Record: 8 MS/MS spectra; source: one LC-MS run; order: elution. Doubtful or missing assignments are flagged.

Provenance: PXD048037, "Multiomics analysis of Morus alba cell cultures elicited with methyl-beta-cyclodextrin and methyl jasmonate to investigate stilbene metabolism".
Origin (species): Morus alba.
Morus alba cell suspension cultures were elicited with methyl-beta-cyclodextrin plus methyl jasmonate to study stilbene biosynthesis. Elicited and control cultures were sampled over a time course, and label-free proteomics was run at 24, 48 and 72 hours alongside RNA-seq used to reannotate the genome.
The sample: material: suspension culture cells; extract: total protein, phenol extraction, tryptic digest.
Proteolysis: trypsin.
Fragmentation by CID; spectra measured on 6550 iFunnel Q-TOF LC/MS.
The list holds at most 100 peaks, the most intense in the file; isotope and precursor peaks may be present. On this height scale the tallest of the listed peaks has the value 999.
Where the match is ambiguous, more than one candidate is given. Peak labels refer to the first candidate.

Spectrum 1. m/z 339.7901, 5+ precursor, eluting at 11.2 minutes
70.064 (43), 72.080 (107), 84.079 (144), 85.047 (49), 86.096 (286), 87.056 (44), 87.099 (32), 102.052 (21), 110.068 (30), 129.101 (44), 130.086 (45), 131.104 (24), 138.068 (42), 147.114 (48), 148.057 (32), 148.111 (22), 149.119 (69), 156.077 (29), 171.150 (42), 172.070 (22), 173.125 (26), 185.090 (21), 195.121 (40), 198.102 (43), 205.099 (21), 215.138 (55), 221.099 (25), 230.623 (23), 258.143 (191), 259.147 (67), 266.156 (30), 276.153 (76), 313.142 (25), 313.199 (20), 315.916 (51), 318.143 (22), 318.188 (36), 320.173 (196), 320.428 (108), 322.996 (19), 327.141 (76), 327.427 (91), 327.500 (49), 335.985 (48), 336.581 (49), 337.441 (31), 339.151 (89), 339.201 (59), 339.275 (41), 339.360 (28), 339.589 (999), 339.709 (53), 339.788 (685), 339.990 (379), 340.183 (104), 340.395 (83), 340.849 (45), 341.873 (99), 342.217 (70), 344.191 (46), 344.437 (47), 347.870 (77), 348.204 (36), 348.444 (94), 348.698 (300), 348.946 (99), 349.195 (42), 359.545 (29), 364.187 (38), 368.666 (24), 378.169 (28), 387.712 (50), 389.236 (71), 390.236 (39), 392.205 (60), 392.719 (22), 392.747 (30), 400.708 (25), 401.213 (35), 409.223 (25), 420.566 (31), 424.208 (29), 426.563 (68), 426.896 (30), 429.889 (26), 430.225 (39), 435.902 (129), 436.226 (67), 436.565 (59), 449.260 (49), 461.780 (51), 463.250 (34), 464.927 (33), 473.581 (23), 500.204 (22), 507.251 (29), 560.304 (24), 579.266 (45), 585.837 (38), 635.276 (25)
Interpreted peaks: 147.114 [y1 +K] | 276.153 [y2 +E] | 389.236 [y3 +L] | 195.121 [y3²⁺] | 392.747 [y7²⁺] | 585.837 [y10²⁺ +EEK] | 266.156 [b2 +HK] | 198.102 [b3²⁺ +E] | 327.141 [b5²⁺ +EE] | 435.902 [b11³⁺] | 473.581 [b12³⁺ +L] | 129.101 [y1-H2O] | 130.086 [y1-NH3] | 258.143 [y2-H2O] | 378.169 [b3-NH3] | 635.276 [b5-H2O] | 318.143 [b5-H2O²⁺] | 335.985 [prec-H2O⁵⁺] | 70.064 [imm. P] | 84.079 [imm. K-NH3] | 86.096 [imm. L/I] | 110.068 [imm. H] | 87.099 [imm. L/I isotope] | 259.147 [y2-H2O isotope] | 390.236 [y3 isotope]
Putative IDs:
#1 HKEEEEKKPGLLEK isolated at M+1, probability 0.98
Modifications: none
Measured neutral mass: 1693.914 Da (M+1 peak)

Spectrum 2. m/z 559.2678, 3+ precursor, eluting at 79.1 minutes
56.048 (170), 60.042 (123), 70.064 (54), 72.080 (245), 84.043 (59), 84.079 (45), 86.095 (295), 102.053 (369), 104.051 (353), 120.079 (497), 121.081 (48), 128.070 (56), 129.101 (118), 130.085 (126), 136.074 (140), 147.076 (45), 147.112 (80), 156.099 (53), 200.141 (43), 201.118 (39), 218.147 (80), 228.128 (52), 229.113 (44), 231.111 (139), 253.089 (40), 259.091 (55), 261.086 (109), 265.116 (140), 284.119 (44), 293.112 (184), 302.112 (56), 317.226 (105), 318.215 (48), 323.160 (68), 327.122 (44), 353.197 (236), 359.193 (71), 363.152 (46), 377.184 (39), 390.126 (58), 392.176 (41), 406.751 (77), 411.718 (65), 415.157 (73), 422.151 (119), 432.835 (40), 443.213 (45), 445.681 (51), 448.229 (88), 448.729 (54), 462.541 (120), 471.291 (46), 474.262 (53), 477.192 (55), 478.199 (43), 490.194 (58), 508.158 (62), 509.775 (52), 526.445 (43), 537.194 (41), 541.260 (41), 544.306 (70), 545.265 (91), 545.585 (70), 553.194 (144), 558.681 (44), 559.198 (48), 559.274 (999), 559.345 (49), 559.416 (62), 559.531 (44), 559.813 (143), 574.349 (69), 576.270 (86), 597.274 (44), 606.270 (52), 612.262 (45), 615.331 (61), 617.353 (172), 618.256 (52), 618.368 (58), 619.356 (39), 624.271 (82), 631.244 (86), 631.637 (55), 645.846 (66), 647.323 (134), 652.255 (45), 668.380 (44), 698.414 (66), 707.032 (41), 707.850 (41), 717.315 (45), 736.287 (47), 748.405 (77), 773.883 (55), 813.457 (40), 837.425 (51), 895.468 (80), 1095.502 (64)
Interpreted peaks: 147.112 [y1 +K] | 218.147 [y2 +A] | 617.353 [y5 +EK(+43.01)V] | 748.405 [y6 +M] | 895.468 [y7 +F] | 448.229 [y7²⁺] | 293.112 [b2 +YE] | 422.151 [b3 +E] | 553.194 [b4 +M] | 652.255 [b5 +V] | 129.101 [y1-H2O] | 130.085 [y1-NH3] | 201.118 [y2-NH3] | 471.291 [y4-NH3] | 265.116 [a2] | 537.194 [int(EFME)] | 72.080 [imm. V] | 84.043 [imm. E-H2O] | 84.079 [imm. K-NH3] | 102.053 [imm. E] | 104.051 [imm. M] | 120.079 [imm. F] | 136.074 [imm. Y] | 121.081 [imm. F isotope] | 448.729 [y7²⁺ isotope]
Putative IDs:
#1 YEEMVEFMEK(+43.01)VAK, probability 0.90
Modifications: carbamylation on K10
Measured neutral mass: 1674.782 Da

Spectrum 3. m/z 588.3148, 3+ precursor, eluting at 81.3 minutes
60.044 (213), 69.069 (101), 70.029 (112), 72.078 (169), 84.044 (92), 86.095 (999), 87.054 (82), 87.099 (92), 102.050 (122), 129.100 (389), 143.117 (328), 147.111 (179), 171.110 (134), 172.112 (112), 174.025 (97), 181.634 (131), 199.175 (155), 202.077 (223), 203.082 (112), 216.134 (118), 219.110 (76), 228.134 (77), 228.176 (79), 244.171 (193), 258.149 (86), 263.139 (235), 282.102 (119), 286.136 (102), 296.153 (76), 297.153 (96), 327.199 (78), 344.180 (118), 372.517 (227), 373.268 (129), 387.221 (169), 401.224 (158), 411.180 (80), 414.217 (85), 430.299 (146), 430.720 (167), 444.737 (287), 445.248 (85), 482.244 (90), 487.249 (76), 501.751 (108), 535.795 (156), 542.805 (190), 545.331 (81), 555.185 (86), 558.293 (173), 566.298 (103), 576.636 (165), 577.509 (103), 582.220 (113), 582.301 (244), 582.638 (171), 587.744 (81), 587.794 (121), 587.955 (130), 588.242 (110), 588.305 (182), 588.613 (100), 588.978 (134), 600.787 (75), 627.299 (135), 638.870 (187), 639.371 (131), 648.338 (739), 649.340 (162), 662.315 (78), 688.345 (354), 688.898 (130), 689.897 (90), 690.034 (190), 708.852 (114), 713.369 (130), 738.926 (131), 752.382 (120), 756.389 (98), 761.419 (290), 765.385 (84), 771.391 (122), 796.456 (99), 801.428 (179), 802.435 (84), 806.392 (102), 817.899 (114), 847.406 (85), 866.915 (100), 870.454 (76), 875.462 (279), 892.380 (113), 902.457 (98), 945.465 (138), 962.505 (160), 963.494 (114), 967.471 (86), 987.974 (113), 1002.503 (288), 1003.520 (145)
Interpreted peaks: 147.111 [y1 +K] | 430.299 [y4 +GIL] | 545.331 [y5 +D] | 648.338 [y6 +C] | 761.419 [y7 +I] | 875.462 [y8 +N] | 962.505 [y9 +S] | 216.134 [b2 +SK] | 688.345 [b6] | 801.428 [b7 +L] | 401.224 [b7²⁺] | 444.737 [b8²⁺ +S] | 1002.503 [b9 +N] | 501.751 [b9²⁺] | 558.293 [b10²⁺ +I] | 752.382 [b14²⁺] | 129.100 [y1-H2O] | 945.465 [y9-NH3] | 708.852 [y13-H2O²⁺] | 765.385 [y14-H2O²⁺] | 870.454 [b8-H2O] | 600.787 [b11-H2O²⁺] | 60.044 [a1] | 582.301 [prec-H2O³⁺] | 344.180 [int(IET)] | 84.044 [imm. E-H2O] | 86.095 [imm. L/I] | 87.054 [imm. N] | 87.099 [imm. L/I isotope] | 582.638 [prec-H2O³⁺ isotope] | 649.340 [y6 isotope] | 802.435 [b7 isotope]
Putative IDs:
#1 SKIETELSNICDGILK, probability 0.99
Modifications: none
Measured neutral mass: 1761.923 Da

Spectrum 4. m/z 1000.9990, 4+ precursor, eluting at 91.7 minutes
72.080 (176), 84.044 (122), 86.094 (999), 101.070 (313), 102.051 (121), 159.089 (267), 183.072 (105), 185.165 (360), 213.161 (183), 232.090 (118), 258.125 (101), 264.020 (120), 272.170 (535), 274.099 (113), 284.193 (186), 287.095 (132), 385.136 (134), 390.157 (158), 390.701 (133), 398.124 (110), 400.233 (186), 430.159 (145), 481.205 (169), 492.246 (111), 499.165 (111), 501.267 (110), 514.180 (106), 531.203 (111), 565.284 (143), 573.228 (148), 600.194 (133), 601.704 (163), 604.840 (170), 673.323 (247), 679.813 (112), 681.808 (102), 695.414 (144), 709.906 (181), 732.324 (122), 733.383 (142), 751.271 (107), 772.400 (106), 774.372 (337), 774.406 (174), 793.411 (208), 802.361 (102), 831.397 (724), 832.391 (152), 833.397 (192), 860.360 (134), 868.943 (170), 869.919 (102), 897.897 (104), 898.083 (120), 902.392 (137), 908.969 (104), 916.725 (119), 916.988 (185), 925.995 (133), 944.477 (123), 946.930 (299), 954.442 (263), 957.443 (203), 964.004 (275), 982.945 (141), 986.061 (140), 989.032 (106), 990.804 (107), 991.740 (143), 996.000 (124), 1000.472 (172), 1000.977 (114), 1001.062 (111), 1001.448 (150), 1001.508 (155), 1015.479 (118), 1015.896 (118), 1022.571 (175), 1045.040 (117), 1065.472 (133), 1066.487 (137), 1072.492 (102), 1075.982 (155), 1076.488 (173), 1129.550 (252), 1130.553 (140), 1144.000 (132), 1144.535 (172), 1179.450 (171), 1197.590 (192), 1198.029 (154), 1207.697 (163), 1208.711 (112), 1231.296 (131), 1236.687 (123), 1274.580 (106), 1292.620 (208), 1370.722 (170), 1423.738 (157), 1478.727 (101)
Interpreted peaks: 272.170 [y2 +PR] | 400.233 [y3 +Q] | 501.267 [y4 +T] | 673.323 [y6 +GD] | 774.372 [y7 +T] | 831.397 [y8 +G] | 944.477 [y9 +L] | 1129.550 [y11 +GQ] | 565.284 [y11²⁺] | 1292.620 [y12 +Y] | 946.930 [y17²⁺] | 213.161 [b2 +VI] | 284.193 [b3 +A] | 1022.571 [b10] | 868.943 [b17²⁺] | 1066.487 [y19-H2O²⁺] | 916.988 [b18-NH3²⁺] | 1045.040 [b20-H2O²⁺] | 185.165 [a2] | 996.000 [prec-H2O⁴⁺] | 430.159 [int(QEDG)] | 72.080 [imm. V] | 84.044 [imm. E-H2O] | 86.094 [imm. L/I] | 101.070 [imm. Q] | 159.089 [imm. W] | 1130.553 [y11 isotope]
Putative IDs:
#1 VIAVGAFHNLALQEDGTLWAWGNNEYGQLGTGDTQPR isolated at M+2, probability 0.80
Measured neutral mass: 3999.967 Da (M+2 peak)

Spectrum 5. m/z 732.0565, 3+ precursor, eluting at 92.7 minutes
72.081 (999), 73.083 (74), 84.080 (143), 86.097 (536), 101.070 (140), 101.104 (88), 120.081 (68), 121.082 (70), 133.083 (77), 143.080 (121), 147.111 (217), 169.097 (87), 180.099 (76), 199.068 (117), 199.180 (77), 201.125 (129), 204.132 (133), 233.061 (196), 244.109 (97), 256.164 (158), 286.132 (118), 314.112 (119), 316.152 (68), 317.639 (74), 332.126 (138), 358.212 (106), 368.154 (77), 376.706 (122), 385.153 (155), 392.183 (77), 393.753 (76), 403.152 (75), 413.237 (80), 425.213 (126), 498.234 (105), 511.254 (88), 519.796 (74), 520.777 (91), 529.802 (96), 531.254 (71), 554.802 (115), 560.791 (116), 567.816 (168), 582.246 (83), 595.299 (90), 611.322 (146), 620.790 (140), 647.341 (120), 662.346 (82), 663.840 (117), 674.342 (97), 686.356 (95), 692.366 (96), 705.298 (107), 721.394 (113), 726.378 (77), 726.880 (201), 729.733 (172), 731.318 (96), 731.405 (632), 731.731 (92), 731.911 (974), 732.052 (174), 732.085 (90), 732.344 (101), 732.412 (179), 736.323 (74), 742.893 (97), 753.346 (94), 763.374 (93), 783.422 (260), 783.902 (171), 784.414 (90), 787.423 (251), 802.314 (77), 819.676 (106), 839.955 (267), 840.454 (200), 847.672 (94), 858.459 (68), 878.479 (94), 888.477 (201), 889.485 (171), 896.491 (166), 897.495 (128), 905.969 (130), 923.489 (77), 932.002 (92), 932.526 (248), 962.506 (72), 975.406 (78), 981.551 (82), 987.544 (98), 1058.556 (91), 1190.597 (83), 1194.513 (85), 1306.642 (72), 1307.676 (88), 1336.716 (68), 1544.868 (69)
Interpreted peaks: 147.111 [y1 +K] | 204.132 [y2 +G] | 674.342 [y6] | 787.423 [y7 +L] | 888.477 [y8 +T] | 987.544 [y9 +V] | 529.802 [y10²⁺ +A] | 662.346 [y13²⁺ +HGA] | 726.880 [y14²⁺ +E] | 783.422 [y15²⁺ +L] | 839.955 [y16²⁺ +L] | 896.491 [y17²⁺ +L] | 932.002 [y18²⁺ +A] | 981.551 [y19²⁺ +V] | 233.061 [b2 +EC] | 332.126 [b3 +V] | 520.777 [y10-H2O²⁺] | 1306.642 [y13-NH3] | 923.489 [y18-NH3²⁺] | 314.112 [b3-H2O] | 385.153 [b4-H2O] | 498.234 [b5-H2O] | 611.322 [b6-H2O] | 595.299 [b12-H2O²⁺] | 726.378 [prec-NH3³⁺] | 732.052 [prec³⁺] | 143.080 [int(AA)] | 72.081 [imm. V] | 84.080 [imm. K-NH3] | 86.097 [imm. L/I] | 101.070 [imm. Q] | 73.083 [imm. V isotope] | 840.454 [y16²⁺ isotope] | 889.485 [y8 isotope]
Putative IDs:
#1 ECVALLLEHGAAVTLQNLDGK, probability 0.99
Modifications: none
Measured neutral mass: 2193.148 Da

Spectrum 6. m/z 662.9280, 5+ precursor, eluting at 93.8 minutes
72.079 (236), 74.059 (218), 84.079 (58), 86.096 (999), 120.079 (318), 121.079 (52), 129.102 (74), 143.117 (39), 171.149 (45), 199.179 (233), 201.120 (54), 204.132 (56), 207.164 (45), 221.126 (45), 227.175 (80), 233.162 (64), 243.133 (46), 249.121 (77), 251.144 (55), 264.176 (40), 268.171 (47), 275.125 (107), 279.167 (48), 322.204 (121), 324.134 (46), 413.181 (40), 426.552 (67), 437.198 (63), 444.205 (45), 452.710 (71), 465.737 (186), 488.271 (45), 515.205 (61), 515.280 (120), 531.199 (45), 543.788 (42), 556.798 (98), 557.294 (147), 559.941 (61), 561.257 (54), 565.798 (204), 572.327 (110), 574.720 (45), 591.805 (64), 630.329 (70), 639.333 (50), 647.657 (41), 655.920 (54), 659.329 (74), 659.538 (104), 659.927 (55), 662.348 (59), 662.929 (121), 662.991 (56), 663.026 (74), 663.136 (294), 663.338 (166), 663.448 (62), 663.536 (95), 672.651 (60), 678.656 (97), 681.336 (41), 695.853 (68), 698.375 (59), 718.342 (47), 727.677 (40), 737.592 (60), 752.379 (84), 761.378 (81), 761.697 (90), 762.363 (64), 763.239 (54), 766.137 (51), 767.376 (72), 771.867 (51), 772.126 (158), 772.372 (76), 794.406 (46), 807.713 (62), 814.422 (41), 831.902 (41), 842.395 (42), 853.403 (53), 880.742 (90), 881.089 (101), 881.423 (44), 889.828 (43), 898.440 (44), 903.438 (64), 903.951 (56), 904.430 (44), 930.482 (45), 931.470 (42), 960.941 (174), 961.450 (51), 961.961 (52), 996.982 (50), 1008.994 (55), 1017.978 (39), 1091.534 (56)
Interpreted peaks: 74.059 [y1²⁺ +K] | 204.132 [y2 +G] | 960.941 [y17²⁺] | 227.175 [b2 +LI] | 251.144 [b4²⁺ +HH] | 572.327 [b5 +A] | 930.482 [b9] | 465.737 [b9²⁺] | 515.280 [b10²⁺ +V] | 565.798 [b11²⁺ +T] | 639.333 [b12²⁺ +F] | 426.552 [b12³⁺] | 772.372 [b14²⁺ +LD(+37.95)] | 842.395 [b23³⁺] | 129.102 [y1-H2O] | 1008.994 [y18-NH3²⁺] | 556.798 [b11-H2O²⁺] | 630.329 [b12-H2O²⁺] | 199.179 [a2] | 659.329 [prec-H2O⁵⁺] | 659.538 [prec-NH3⁵⁺] | 662.929 [prec⁵⁺] | 201.120 [int(VT)] | 221.126 [int(TF-CO)] | 243.133 [int(EI)] | 249.121 [int(TF)] | 275.125 [int(HH)] | 72.079 [imm. V] | 84.079 [imm. K-NH3] | 86.096 [imm. L/I] | 120.079 [imm. F] | 663.136 [prec⁵⁺ isotope] | 663.338 [prec⁵⁺ 2nd isotope] | 663.536 [prec⁵⁺ 3rd isotope] | 961.450 [y17²⁺ isotope]
Putative IDs:
#1 LIHHAVDSGVTFLDTSDLYGPFTNEILLGK + a calcium ion in place of two protons (+37.947 Da) (site open), probability 0.40
Measured neutral mass: 3309.604 Da

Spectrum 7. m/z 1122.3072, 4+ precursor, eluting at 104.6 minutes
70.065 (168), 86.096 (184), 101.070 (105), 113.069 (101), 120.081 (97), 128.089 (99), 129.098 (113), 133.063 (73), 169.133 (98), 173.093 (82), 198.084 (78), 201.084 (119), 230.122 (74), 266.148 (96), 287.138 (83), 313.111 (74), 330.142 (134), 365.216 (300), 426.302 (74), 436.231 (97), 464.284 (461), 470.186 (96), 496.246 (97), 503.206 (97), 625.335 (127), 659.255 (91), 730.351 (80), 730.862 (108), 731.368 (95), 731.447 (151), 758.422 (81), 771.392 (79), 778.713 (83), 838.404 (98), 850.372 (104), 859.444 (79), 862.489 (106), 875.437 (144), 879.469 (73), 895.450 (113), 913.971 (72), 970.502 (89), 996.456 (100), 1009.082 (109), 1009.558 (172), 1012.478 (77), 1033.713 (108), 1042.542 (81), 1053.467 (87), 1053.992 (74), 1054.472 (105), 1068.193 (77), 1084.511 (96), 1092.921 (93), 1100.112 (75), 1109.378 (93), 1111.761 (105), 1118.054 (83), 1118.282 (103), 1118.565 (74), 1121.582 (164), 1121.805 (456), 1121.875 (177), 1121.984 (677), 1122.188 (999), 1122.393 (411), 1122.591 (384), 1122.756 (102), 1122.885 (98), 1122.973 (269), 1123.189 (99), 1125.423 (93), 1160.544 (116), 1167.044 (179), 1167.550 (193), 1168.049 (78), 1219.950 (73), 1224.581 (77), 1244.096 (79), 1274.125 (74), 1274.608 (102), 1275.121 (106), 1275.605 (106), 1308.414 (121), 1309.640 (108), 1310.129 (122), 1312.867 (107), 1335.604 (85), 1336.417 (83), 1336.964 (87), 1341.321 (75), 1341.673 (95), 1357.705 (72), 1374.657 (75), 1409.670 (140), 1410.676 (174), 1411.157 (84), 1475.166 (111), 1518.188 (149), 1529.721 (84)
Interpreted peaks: 496.246 [y4] | 730.351 [y6 +SF] | 730.862 [y12²⁺] | 838.404 [y14²⁺ +QS] | 996.456 [y17²⁺ +AMN] | 1053.467 [y18²⁺ +N] | 1167.044 [y20²⁺ +NL] | 1274.125 [y22²⁺ +TL] | 1309.640 [y23²⁺ +A] | 1409.670 [y25²⁺ +AE] | 1341.321 [y37³⁺] | 365.216 [b4] | 464.284 [b5 +V] | 731.447 [b8 +PGI] | 862.489 [b9 +M] | 1009.558 [b10 +F] | 1529.721 [y13-H2O] | 169.133 [a2] | 266.148 [int(PPA)] | 330.142 [int(NQS)] | 731.368 [int(PNPWHV)] | 70.065 [imm. P] | 86.096 [imm. L/I] | 101.070 [imm. Q] | 120.081 [imm. F] | 1167.550 [y20²⁺ isotope] | 1168.049 [y20²⁺ 2nd isotope]
Putative IDs:
#1 VPPAVPGIMFLSGGQSEAEATLNLNAMNQSPNPWHVSFSYAR isolated at M+1, probability 0.90
Modifications: none
Measured neutral mass: 4485.200 Da (M+1 peak)

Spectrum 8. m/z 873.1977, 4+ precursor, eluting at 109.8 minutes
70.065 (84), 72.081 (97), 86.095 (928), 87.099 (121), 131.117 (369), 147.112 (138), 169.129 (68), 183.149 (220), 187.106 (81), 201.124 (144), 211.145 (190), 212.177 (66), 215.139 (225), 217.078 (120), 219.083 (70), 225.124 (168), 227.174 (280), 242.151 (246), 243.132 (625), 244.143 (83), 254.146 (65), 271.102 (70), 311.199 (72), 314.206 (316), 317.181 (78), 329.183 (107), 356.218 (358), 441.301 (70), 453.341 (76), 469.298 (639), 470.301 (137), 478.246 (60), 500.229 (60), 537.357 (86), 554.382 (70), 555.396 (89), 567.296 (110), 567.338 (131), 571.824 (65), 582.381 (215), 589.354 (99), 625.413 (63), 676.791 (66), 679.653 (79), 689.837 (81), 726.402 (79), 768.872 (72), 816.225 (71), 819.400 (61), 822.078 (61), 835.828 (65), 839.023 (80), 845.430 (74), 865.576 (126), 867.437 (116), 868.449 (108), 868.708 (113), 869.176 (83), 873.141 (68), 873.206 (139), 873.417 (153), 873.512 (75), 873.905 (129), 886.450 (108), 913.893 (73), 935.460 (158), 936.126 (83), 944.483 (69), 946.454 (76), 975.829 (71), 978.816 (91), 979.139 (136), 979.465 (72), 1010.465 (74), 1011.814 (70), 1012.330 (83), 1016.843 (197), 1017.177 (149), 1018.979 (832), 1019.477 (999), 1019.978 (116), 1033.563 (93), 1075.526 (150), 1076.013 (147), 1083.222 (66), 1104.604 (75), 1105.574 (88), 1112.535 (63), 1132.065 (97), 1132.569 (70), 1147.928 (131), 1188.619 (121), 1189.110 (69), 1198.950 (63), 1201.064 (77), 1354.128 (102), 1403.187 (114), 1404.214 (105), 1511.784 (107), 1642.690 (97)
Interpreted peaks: 147.112 [y1 +K] | 589.354 [y5] | 1033.563 [y9] | 1104.604 [y10 +A] | 726.402 [y13²⁺ +ALY] | 978.816 [y26³⁺] | 1083.222 [y29³⁺ +SIL] | 242.151 [b2 +LQ] | 329.183 [b3 +S] | 1511.784 [b13] | 819.400 [b22³⁺] | 225.124 [b2-NH3] | 868.708 [prec-NH3⁴⁺] | 70.065 [imm. P] | 86.095 [imm. L/I] | 87.099 [imm. L/I isotope]
Putative IDs:
#1 LQSILMPLSEFDHPEKGDALYAMELALSLEK isolated at M+1, probability 0.40
Measured neutral mass: 3488.762 Da (M+1 peak)